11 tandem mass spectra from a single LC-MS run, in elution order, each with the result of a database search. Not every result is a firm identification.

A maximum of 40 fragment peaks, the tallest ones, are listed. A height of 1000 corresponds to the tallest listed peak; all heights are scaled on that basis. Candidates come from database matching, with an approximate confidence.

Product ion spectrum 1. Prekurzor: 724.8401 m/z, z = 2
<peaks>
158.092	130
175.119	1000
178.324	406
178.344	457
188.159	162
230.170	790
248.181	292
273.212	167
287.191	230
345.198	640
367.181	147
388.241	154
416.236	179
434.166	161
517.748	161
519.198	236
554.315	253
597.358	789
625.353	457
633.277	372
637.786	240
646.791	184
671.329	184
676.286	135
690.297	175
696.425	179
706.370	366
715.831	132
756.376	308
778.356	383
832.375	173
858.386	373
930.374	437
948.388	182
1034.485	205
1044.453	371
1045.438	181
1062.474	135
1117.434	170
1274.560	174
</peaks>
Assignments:
mz,ion
175.119,y(1) +R
671.329,y(5)
345.198,b(1) +(tmt)-D
416.236,b(2) +A
778.356,b(5) +PQD(na)
1062.474,b(7) +FH
1274.560,b(9) +PD
637.786,b(9)^2
158.092,y(1)-NH3
388.241,a(2)
1034.485,a(7)
715.831,p-H2O^2
434.166,APQD(na) internal
519.198,D(na)FHP internal
230.170,whole tag
Matches:
* (tmt)-DAPQDFHPDR with a sodium ion in place of a proton (+21.982 Da); the site is not settled 0.90

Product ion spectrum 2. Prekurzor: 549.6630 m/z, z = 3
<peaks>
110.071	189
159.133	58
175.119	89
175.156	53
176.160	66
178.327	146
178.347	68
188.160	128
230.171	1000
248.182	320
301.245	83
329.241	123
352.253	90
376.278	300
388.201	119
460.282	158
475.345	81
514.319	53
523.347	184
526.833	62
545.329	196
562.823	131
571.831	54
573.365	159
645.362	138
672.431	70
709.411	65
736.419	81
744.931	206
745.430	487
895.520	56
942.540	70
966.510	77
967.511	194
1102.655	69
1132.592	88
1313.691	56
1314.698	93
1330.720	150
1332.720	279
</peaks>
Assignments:
mz,ion
376.278,y(1) +K(tmt)
523.347,y(2) +F
709.411,y(4) +AD
329.241,b(1) +(tmt)-V
562.823,b(6)^2
301.245,a(1)
230.171,whole tag
Matches:
* (tmt)-VK(tmt)ETADFK(tmt) plus a sodium ion in place of a proton (+21.982 Da), site not determined 0.40
* other 0.60

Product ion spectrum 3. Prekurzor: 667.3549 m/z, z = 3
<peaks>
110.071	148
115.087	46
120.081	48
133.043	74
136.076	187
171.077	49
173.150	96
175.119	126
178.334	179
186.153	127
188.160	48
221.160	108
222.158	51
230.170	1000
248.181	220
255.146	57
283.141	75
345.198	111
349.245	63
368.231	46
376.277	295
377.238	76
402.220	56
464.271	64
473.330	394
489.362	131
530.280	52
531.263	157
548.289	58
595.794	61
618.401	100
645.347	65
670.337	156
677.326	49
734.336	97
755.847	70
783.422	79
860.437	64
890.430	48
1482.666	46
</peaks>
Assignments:
mz,ion
376.277,y(1) +K(tmt)
489.362,y(2) +L
618.401,y(3) +E
345.198,b(1) +(tmt)-D
531.263,b(3) +AD
755.847,b(11)^2
670.337,b(4)-NH3
783.422,b(5)-NH3
133.043,imm. C(cam)
136.076,imm. Y
230.170,whole tag
Matches:
* (tmt)-DADRLNSGC(cam)YELK(tmt) selected as M+1 0.75
* other 0.25

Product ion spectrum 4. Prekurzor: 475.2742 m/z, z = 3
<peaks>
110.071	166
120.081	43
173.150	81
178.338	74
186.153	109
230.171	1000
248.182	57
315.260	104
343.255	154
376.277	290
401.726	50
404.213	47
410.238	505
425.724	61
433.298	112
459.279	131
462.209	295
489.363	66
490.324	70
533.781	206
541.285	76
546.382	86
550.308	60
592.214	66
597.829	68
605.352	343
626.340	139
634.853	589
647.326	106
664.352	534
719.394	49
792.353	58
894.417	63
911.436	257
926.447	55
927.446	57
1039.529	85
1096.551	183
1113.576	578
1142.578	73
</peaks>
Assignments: no assignments
Matches: unidentified

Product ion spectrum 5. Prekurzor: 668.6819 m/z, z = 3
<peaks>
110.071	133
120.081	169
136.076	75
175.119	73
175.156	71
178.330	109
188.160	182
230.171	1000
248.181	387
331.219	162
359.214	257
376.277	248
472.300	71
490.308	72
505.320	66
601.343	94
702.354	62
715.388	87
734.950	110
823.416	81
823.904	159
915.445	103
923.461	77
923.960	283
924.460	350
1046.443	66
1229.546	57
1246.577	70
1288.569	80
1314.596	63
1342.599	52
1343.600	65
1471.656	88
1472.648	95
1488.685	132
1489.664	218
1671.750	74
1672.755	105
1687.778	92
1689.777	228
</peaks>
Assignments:
mz,ion
376.277,y(1) +K(tmt)
505.320,y(2) +E
702.354,y(9)^2
823.416,y(11)^2 +IE
359.214,b(1) +(tmt)-E
472.300,b(2) +I
601.343,b(3) +E
715.388,b(4) +N
331.219,a(1)
136.076,imm. Y
230.171,whole tag
Matches:
* (tmt)-EIENLTQQYEEK(tmt) and a sodium ion in place of a proton (+21.982 Da), position not fixed by the fragments 0.90

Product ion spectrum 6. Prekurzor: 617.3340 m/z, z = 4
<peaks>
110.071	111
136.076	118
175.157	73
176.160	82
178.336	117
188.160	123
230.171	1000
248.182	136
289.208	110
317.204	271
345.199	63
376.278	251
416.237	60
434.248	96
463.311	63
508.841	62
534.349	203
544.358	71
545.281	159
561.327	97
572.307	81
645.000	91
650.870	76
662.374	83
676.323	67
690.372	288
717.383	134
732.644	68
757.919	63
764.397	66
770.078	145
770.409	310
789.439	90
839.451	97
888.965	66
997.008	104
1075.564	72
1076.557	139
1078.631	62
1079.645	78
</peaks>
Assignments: no assignments
Matches: no reliable match

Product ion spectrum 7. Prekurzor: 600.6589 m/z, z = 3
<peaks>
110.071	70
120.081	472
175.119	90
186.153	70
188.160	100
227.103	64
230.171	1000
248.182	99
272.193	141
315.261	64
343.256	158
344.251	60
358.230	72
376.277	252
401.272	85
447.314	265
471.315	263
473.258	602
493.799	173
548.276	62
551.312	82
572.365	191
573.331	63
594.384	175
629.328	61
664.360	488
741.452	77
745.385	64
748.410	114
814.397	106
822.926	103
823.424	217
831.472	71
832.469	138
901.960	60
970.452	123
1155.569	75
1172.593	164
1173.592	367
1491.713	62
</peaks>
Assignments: no assignments
Matches: no reliable match

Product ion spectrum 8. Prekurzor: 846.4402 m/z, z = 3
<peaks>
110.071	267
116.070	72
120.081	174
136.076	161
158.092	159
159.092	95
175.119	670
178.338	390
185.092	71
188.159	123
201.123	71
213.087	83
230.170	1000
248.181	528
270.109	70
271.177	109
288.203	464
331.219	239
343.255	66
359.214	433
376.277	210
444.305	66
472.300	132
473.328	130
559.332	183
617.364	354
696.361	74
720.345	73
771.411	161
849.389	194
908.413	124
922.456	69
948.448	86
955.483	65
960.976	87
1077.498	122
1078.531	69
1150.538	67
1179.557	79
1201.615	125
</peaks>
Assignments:
mz,ion
175.119,y(1) +R
288.203,y(2) +L
617.364,y(5) +ISE
1201.615,y(10)
359.214,b(1) +(tmt)-E
472.300,b(2) +I
559.332,b(3) +S
771.411,b(5) +PD
158.092,y(1)-NH3
271.177,y(2)-NH3
331.219,a(1)
444.305,a(2)
185.092,SP internal
201.123,IS internal
213.087,PD internal
230.170,whole tag
Matches:
* (tmt)-EISPDTTLLDLQNNDISELR with a sodium ion in place of a proton (+21.982 Da); the site is not settled 0.40
* other 0.60

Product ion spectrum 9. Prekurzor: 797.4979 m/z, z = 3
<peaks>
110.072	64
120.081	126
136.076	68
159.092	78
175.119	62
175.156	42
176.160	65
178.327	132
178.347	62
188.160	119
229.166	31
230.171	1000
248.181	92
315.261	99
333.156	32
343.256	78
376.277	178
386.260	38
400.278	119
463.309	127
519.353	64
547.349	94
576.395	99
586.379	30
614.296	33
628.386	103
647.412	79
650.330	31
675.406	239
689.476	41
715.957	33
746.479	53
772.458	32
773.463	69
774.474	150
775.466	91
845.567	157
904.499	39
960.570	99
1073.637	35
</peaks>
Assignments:
mz,ion
376.277,y(1) +K(tmt)
463.309,y(2) +S
576.395,y(3) +L
689.476,y(4) +I
845.567,y(6) +GV
343.256,b(1) +(tmt)-L
400.278,b(2) +G
547.349,b(3) +F
675.406,b(4) +Q
774.474,b(5) +V
1073.637,b(7) +WL
715.957,b(8)^2 +K(tmt)
773.463,b(9)^2 +N(deam)
386.260,y(5)-NH3^2
315.261,a(1)
519.353,a(3)
647.412,a(4)
746.479,a(5)
333.156,GFQ internal
586.379,LK(tmt)N(deam) internal
772.458,WLK(tmt)N(deam) internal
120.081,imm. F
159.092,imm. W
230.171,whole tag
Matches:
* (tmt)-LGFQVWLK(tmt)N(deam)GVILSK(tmt) 0.90
Modified residues: a TMT 6/10/11-plex tag on the N-terminus, a TMT 6/10/11-plex tag on K8, deamidation on N9 and a TMT 6/10/11-plex tag on K15
Chemical formula: C106[13C]12H191N22[15N]3O26
Explained intensity: 73%
Order taken from the database: W6-L7, G10-V11

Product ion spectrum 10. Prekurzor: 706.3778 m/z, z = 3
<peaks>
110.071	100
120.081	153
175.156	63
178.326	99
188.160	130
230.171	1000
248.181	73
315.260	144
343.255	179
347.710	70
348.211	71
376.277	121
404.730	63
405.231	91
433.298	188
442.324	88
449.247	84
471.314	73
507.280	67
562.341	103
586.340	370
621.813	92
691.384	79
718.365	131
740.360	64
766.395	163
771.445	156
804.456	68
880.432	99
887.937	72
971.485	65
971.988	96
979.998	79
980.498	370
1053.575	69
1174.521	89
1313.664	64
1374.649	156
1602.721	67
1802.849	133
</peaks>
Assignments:
mz,ion
376.277,y(1) +K(tmt)
433.298,y(2) +G
562.341,y(3) +E
691.384,y(4) +E
766.395,y(12)^2
887.937,y(14)^2 +QD
343.255,b(1) +(tmt)-L
471.314,b(2) +Q
586.340,b(3) +D
1313.664,b(10)
315.260,a(1)
120.081,imm. F
230.171,whole tag
Matches:
* (tmt)-LQDFASTVEALEEGK(tmt) plus a sodium ion in place of a proton (+21.982 Da), site not determined 0.90

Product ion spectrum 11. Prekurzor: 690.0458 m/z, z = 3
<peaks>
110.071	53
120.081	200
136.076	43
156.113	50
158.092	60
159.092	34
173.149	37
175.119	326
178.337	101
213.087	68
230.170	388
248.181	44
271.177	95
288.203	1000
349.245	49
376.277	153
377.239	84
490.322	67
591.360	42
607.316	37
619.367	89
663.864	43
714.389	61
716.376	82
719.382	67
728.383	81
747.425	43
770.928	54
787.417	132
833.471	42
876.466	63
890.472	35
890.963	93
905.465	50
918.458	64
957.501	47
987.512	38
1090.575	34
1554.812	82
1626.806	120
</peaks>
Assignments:
mz,ion
175.119,y(1) +R
288.203,y(2) +L
377.239,b(1) +(tmt)-F
490.322,b(2) +L
619.367,b(3) +E
747.425,b(4) +Q
876.466,b(5) +E
158.092,y(1)-NH3
271.177,y(2)-NH3
716.376,y(12)-H2O^2
349.245,a(1)
213.087,PD internal
120.081,imm. F
230.170,whole tag
Matches:
* (tmt)-FLEQELETITIPDLR + a sodium ion in place of a proton (+21.982 Da) (site open) 0.90

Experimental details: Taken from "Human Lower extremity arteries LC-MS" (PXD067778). In terms of species, the sample is from Homo sapiens. Protein digestion was performed with trypsin. Fragmentation: HCD; instrument: TripleTOF 5600.